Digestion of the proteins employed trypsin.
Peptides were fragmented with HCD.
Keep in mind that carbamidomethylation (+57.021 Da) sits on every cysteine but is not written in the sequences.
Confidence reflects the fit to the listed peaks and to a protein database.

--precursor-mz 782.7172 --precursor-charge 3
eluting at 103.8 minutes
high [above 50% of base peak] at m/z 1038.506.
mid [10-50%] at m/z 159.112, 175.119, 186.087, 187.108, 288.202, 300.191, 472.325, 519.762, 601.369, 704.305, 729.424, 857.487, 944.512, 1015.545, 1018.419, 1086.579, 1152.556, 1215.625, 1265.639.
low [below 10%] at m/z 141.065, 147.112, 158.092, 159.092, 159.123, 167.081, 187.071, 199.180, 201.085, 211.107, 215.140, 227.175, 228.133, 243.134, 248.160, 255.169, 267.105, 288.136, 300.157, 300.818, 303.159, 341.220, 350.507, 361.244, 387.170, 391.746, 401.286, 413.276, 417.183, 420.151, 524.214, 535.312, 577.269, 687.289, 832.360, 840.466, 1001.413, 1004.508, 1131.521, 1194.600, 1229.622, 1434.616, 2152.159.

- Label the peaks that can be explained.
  {"a(2)": 158.092, "y(1)": 175.119, "b(2)": 186.087, "internal GE": 187.071, "internal II-CO": 199.180, "internal EA": 201.085, "internal EI-CO": 215.140, "internal II": 227.175, "internal VQ": 228.133, "internal EI": 243.134, "y(2)": 288.202, "internal GEI": 300.157, "y(3)": 401.286, "internal SGQM(ox)": 420.151, "y(4)": 472.325, "y(5)": 601.369, "b(7)-NH3": 687.289, "b(7)": 704.305, "y(6)": 729.424, "b(8)": 832.360, "y(7)-NH3": 840.466, "y(7)": 857.487, "y(8)": 944.512, "b(10)-NH3": 1001.413, "y(9)": 1015.545, "b(10)": 1018.419, "y(10)": 1086.579, "b(11)": 1131.521, "y(11)": 1215.625}

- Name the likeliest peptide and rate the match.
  {"NASGQM(ox)VQGEIEAASQQEAIIR": "secure"}

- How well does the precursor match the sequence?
  That is an error of +0.7 ppm, since the calculated m/z is 782.7167.